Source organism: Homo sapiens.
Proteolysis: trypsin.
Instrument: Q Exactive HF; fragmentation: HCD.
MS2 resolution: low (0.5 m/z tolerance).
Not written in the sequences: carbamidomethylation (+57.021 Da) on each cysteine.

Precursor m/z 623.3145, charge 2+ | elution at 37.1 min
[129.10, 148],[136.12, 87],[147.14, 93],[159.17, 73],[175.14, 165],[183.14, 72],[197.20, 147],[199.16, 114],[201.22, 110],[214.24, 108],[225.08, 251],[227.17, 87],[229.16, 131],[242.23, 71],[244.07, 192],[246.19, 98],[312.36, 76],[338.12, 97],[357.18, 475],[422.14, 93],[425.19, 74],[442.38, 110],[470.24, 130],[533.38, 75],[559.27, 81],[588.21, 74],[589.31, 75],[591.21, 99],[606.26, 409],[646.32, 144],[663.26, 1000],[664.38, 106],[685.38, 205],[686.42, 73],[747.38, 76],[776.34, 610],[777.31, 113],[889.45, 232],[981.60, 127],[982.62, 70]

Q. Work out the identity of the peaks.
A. 175.14 is y1 +R; 422.14 is y3 +CS; 606.26 is y5 +PS; 663.26 is y6 +G; 776.34 is y7 +L; 889.45 is y8 +L; 229.16 is b2 +LD; 357.18 is b3 +Q; 470.24 is b4 +L; 244.07 is y2-H2O; 588.21 is y5-H2O; 589.31 is y5-NH3; 646.32 is y6-NH3; 201.22 is a2; 664.38 is y6 isotope; 777.31 is y7 isotope

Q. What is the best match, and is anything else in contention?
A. LDQLLGPSCSR
Posterior probability: 0.99